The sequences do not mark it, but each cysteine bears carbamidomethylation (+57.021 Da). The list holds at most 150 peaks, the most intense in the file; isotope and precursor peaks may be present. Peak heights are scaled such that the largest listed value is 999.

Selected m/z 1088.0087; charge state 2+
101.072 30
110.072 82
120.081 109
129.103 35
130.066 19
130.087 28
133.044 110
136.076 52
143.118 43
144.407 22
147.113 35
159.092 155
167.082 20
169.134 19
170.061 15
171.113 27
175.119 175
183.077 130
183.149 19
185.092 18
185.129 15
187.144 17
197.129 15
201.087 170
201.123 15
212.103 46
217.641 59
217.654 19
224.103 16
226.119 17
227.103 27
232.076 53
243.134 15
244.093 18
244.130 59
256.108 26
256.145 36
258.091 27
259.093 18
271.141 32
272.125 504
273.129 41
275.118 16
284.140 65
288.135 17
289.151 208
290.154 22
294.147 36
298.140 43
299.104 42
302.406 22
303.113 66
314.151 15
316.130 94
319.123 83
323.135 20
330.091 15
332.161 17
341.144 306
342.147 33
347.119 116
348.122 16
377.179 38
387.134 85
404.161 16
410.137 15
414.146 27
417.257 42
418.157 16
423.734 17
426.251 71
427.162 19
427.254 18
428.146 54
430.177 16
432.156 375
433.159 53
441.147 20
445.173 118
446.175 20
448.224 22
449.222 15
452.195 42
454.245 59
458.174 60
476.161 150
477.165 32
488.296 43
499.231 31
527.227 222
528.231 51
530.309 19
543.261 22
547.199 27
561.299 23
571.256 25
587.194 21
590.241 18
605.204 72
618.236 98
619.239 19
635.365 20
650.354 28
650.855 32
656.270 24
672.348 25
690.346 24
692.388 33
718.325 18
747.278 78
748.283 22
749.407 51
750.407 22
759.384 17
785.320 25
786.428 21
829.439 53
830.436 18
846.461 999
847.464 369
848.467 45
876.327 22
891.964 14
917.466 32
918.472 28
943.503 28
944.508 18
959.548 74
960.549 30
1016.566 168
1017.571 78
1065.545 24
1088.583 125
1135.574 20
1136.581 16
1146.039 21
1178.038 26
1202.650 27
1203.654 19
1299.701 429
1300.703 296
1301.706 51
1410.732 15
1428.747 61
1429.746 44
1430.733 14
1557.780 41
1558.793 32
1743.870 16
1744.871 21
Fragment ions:
m/z 175.119: y1
m/z 417.257: y2
m/z 488.296: y3
m/z 635.365: y4
m/z 692.388: y5
m/z 749.407: y6
m/z 846.461: y7
m/z 959.548: y8
m/z 1016.566: y9
m/z 1202.650: y10
m/z 1299.701: y11
m/z 650.354: y11^2+
m/z 1428.747: y12
m/z 1557.780: y13
m/z 1743.870: y14
m/z 201.087: b2
m/z 272.125: b3
m/z 432.156: b4
m/z 618.236: b5
m/z 747.278: b6
m/z 876.327: b7
m/z 829.439: y7-NH3
m/z 1410.732: y12-H2O
m/z 183.077: b2-H2O
m/z 414.146: b4-H2O
m/z 244.130: a3
m/z 404.161: a4
m/z 590.241: a5
m/z 143.118: GL-CO internal
m/z 171.113: GL internal
m/z 212.103: PGG internal
m/z 227.103: EP internal
m/z 232.076: AC internal
m/z 256.145: PW-CO internal
m/z 259.093: EE internal
m/z 284.140: PW internal
m/z 288.135: WE-CO internal
m/z 303.113: AAC internal
m/z 316.130: WE internal
m/z 319.123: CW-CO internal
m/z 347.119: CW internal
m/z 418.157: ACW internal
m/z 427.162: WEE-H2O internal
m/z 445.173: WEE internal
m/z 454.245: PWGL internal
m/z 476.161: CWE internal
m/z 547.199: ACWE internal
m/z 605.204: CWEE internal
m/z 672.348: PGGFAK[GG] internal
m/z 120.081: F immonium
m/z 133.044: C(cam) immonium
m/z 159.092: W immonium
m/z 273.129: b3 iso1
m/z 348.122: CW internal iso1
m/z 433.159: b4 iso1
m/z 446.175: WEE internal iso1
m/z 477.165: CWE internal iso1
m/z 619.239: b5 iso1
m/z 650.855: y11^2+ iso1
m/z 748.283: b6 iso1
m/z 750.407: y6 iso1
m/z 830.436: y7-NH3 iso1
m/z 847.464: y7 iso1
m/z 848.467: y7 iso2
m/z 960.549: y8 iso1
m/z 1017.571: y9 iso1
m/z 1203.654: y10 iso1
m/z 1300.703: y11 iso1
m/z 1301.706: y11 iso2
m/z 1429.746: y12 iso1
m/z 1558.793: y13 iso1
m/z 1744.871: y14 iso1
Rank 1: [Acetyl]-SAACWEEPWGLPGGFAK[GG]R
Match confidence: 99%
Modifications: acetylation on the N-terminus and a diglycine remnant of ubiquitin on K17
Mass error: +1.1 ppm
Explained intensity: 70%
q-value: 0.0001
Source protein: dTDP-D-glucose 4,6-dehydratase (TGDS, O95455)
Location: 2-19
Taxon: Homo sapiens
Residues whose order the peaks leave open: S1-A2

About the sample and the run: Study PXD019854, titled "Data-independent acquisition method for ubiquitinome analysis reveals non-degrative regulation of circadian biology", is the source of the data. Sample from Homo sapiens. Recorded for this sample: strain: U2OS; material: cells; treatment: MG132 (proteasome inhibitor); dose: 10 µM; time: 4 h; medium: DMEM with 10% fetal bovine serum; extract: diGly (K-ε-GG) antibody enrichment; fraction: pool P2. Proteolysis was carried out with trypsin. The fragmentation method was HCD, and the measurements were made on Q Exactive.